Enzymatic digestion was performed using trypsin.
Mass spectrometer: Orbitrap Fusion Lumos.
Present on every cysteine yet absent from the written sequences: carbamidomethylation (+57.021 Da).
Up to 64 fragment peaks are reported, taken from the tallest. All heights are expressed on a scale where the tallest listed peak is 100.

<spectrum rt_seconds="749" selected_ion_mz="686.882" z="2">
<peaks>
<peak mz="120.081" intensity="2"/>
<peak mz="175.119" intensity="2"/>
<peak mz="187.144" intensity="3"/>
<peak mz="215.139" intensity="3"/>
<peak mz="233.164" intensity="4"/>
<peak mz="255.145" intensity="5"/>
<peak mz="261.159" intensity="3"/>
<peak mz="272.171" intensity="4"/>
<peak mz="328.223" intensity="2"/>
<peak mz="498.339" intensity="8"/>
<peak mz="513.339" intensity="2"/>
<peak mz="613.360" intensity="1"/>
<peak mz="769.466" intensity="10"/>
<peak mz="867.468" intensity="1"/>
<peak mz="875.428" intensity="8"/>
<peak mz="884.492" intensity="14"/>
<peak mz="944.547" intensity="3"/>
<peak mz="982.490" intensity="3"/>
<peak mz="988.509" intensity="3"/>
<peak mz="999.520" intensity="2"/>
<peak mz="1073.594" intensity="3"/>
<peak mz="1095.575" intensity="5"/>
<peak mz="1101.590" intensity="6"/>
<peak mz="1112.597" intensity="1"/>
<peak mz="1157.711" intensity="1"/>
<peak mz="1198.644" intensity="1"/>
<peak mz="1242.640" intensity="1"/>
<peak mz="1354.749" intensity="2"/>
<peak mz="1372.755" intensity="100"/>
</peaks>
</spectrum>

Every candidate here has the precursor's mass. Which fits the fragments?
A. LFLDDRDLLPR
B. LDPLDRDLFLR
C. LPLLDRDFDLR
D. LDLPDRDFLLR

Answer: A

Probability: 0.99
Annotation: 175.119 [y1], 272.171 [y2], 498.339 [y4], 613.360 [y5], 769.466 [y6], 884.492 [y7], 999.520 [y8], 1112.597 [y9], 261.159 [b2], 875.428 [b7], 988.509 [b8], 1101.590 [b9], 1198.644 [b10], 255.145 [y2-NH3], 867.468 [y7-NH3], 982.490 [y8-NH3], 1095.575 [y9-NH3], 1242.640 [y10-NH3], 233.164 [a2], 1073.594 [a9], 1372.755 [parent], 120.081 [immonium F]